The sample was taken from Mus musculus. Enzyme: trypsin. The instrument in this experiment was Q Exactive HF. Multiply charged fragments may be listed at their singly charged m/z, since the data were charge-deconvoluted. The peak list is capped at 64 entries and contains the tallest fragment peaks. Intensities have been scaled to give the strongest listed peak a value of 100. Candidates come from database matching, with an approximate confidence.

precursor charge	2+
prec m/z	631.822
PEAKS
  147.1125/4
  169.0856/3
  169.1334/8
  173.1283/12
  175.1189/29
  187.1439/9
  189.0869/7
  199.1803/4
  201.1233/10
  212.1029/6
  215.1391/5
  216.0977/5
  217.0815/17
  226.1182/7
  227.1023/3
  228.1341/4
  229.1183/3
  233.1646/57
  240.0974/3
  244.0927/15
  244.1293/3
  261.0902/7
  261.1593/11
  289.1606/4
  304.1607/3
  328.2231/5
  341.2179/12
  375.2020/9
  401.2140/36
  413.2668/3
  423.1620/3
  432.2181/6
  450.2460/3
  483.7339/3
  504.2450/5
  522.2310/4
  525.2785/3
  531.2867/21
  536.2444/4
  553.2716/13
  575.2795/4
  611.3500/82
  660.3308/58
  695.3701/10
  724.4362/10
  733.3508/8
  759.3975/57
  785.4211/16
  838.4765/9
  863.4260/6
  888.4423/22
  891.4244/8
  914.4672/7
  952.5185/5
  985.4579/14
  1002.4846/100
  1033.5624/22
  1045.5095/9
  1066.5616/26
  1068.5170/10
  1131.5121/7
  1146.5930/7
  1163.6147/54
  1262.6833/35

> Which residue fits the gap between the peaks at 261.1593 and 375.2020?
Taking the difference yields 114.0427, in agreement with asparagine (N), residue mass 114.0429.

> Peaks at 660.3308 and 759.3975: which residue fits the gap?
The residue matching the gap of 99.0667 is valine (V), residue mass 99.0684.

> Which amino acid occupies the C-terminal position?
R, that is, arginine.

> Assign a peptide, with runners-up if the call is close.
FLNEVEVQER
Conf.: secure
Competing matches: nothing close

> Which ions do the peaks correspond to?
175.1189: y1, 304.1607: y2, 432.2181: y3, 531.2867: y4, 660.3308: y5, 759.3975: y6, 888.4423: y7, 1002.4846: y8, 261.1593: b2, 375.2020: b3, 504.2450: b4, 985.4579: y8-NH3, 233.1646: a2, 201.1233: int EV-CO, 216.0977: int NE-CO, 228.1341: int LN, 229.1183: int EV, 244.0927: int NE

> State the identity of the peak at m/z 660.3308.
For m/z 660.3308, the assignment is y5: the last 5 residues (EVQER), charge 1+.

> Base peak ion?
m/z 1002.4846 is identified as y8, representing the last 8 residues (NEVEVQER), charge 1+.

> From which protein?
Activating signal cointegrator 1 complex subunit 1 (Ascc1, Q9D8Z1), residues 139 to 148.